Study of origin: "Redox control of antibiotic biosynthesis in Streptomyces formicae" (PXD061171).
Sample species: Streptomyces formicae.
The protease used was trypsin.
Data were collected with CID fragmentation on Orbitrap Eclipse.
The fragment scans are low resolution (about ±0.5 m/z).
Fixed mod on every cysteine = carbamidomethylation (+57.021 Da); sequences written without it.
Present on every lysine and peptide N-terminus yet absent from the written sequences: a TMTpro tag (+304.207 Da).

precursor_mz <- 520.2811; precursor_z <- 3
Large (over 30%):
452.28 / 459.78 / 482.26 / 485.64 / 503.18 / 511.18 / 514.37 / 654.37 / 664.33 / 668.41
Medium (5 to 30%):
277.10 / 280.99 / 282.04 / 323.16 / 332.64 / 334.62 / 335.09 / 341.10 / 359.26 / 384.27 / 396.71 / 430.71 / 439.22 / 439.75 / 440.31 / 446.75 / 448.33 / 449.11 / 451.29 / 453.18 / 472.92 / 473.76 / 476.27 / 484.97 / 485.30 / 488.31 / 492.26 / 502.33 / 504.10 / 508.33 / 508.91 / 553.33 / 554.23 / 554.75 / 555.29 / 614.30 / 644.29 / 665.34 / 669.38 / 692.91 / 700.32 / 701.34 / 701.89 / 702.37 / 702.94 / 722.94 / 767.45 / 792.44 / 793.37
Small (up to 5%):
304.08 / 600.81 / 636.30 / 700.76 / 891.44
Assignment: FPDQVDGHALR (confidence 99%)
Elemental formula: C63[13C]7H108N18[15N]2O20
Theoretical neutral mass: 1557.8224 Da
Mass error: -0.6 ppm
Share of listed intensity explained: 32%
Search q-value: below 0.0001
Annotated peaks:
ion	m/z
y3	359.26
y5	553.33
y5²⁺	277.10
y6	668.41
y6²⁺	334.62
y7	767.45
y7²⁺	384.27
y8²⁺	448.33
b1	452.28
b3	664.33
b4	792.44
b5	891.44
b8²⁺	600.81
b10²⁺	692.91
y8-H2O²⁺	439.22
precursor-H2O³⁺	514.37
b1+i	453.18
b3+i	665.34
y6+i	669.38
b4+i	793.37